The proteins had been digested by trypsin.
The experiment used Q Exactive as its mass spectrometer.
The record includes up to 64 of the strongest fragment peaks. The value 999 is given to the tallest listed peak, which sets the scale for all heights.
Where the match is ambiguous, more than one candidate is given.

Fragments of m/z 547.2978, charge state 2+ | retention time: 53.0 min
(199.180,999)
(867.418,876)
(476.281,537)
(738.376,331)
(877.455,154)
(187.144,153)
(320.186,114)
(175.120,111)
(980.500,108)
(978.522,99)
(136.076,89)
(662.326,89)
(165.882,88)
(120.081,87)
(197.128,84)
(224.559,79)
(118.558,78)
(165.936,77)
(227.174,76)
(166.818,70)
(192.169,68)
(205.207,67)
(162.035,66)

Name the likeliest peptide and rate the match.
LIEFDSITR
Confidence: confident

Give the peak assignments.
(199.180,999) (a2)
(867.418,876) (y7)
(476.281,537) (y4)
(738.376,331) (y6)
(877.455,154) (unknown)
(187.144,153) (unknown)
(320.186,114) (unknown)
(175.120,111) (y1)
(980.500,108) (y8)
(978.522,99) (unknown)
(136.076,89) (unknown)
(662.326,89) (unknown)
(165.882,88) (unknown)
(120.081,87) (immonium F)
(197.128,84) (unknown)
(224.559,79) (unknown)
(118.558,78) (unknown)
(165.936,77) (unknown)
(227.174,76) (b2)
(166.818,70) (unknown)
(192.169,68) (unknown)
(205.207,67) (unknown)
(162.035,66) (unknown)